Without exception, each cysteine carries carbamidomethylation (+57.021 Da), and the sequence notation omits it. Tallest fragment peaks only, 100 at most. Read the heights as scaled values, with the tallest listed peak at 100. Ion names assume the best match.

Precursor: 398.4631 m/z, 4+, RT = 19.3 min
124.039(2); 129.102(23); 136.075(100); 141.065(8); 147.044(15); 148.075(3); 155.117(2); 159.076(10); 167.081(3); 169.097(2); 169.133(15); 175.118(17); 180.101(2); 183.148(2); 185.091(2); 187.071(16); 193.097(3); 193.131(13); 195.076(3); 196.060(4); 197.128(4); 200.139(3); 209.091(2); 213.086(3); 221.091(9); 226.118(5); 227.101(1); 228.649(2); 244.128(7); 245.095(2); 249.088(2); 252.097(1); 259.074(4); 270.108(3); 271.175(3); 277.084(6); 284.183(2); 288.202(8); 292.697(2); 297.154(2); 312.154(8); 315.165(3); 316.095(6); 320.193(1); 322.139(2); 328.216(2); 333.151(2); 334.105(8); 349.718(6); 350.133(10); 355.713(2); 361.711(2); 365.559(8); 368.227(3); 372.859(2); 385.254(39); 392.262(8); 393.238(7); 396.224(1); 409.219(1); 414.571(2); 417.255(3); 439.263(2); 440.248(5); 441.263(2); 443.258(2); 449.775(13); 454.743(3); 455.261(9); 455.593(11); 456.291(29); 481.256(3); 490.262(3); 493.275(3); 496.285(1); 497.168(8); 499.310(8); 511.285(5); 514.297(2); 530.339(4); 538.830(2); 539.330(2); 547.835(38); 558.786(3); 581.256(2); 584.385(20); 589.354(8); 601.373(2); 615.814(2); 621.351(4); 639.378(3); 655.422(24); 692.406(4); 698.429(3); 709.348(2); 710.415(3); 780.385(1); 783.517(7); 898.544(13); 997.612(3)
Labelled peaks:
175.118 → y_1 +R
288.202 → y_2 +L
385.254 → y_3 +P
193.131 → y_3^2
456.291 → y_4 +A
228.649 → y_4^2
584.385 → y_5 +K
292.697 → y_5^2
655.422 → y_6 +A
328.216 → y_6^2
783.517 → y_7 +K
392.262 → y_7^2
898.544 → y_8 +D
449.775 → y_8^2
997.612 → y_9 +V
499.310 → y_9^2
547.835 → y_10^2 +P
365.559 → y_10^3
621.351 → y_11^2 +M[Oxidation]
414.571 → y_11^3
221.091 → b_2 +YG
350.133 → b_3 +E
497.168 → b_4 +M[Oxidation]
271.175 → y_2-17
368.227 → y_3-17
439.263 → y_4-17
284.183 → y_5-17^2
441.263 → y_8-17^2
538.830 → y_10-18^2
589.354 → y_11-64^2
193.097 → a_2
322.139 → a_3
159.076 → int. GE-28
169.097 → int. AP
169.133 → int. PV-28
187.071 → int. GE
197.128 → int. PV
200.139 → int. KA
244.128 → int. DK
245.095 → int. M[Oxidation]P
249.088 → int. EM[Oxidation]-28
259.074 → int. EM[Oxidation]-18
277.084 → int. EM[Oxidation]
312.154 → int. PVD
315.165 → int. DKA
316.095 → int. GEM[Oxidation]-18
334.105 → int. GEM[Oxidation]
440.248 → int. PVDK
443.258 → int. DKAK
511.285 → int. PVDKA
639.378 → int. PVDKAK
136.075 → immonium Y
539.330 → y_10-18^2 13C
What it could be:
1. YGEM[Oxidation]PVDKAKAPLR [0.99]
Modifications: oxidation on M4; Molecular formula: C70H115N19O21S; Theoretical neutral mass: 1589.8236 Da; Error: -0.2 ppm; From protein: Scaffold protein ILK (ILK, Q13418); Position in protein: 132-145; Observed mass: 1589.823 Da; Stretches of unproven order: Y1-G2

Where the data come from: Source organism: Homo sapiens. Digestion of the proteins employed trypsin. MS2 fragmentation method: HCD.